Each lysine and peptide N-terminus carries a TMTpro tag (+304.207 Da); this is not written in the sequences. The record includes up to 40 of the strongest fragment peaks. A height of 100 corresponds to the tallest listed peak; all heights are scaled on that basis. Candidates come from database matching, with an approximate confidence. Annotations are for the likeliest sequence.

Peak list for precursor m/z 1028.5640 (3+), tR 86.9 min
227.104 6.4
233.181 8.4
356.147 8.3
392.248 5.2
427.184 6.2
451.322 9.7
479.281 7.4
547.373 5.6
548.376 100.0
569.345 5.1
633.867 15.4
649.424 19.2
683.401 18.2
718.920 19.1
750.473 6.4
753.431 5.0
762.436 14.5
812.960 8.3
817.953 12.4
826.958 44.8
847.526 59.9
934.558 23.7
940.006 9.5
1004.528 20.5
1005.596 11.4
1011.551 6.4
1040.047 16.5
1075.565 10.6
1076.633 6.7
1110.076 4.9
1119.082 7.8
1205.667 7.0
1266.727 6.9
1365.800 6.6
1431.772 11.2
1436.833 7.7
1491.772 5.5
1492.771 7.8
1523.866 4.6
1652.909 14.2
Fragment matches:
227.104	int EP
356.147	int EPE
392.248	b1
427.184	int PEEA
451.322	y1
479.281	b2
548.376	y2
569.345	b5++
633.867	b6++
649.424	y3
683.401	b7++
718.920	b8++
750.473	y4
753.431	b9-H2O++
762.436	b9++
817.953	b10-H2O++
826.958	b10++
847.526	y5
934.558	y6
940.006	b12++
1004.528	b13++
1005.596	y7
1040.047	b14++
1075.565	b15++
1076.633	y8
1110.076	b16-H2O++
1119.082	b16++
1205.667	y9
1266.727	b6
1365.800	b7
1431.772	y11
1436.833	b8
1523.866	b9
1652.909	b10
Plausible peptides: {"SSPKEEVASEPEEAASPTTPK": "99%"}
Precursor error: +6.8 ppm; Intensity explained: 93%; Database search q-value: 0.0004; Residues the ladder does not order: P3-E5, P11-E12

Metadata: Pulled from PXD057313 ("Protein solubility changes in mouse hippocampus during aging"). The sample was prepared from Mus musculus. The sample: run type: fraction series; material: hippocampus; fraction: 34. Protein digestion was performed with trypsin. Instrument = Orbitrap Exploris 480; fragmentation = HCD.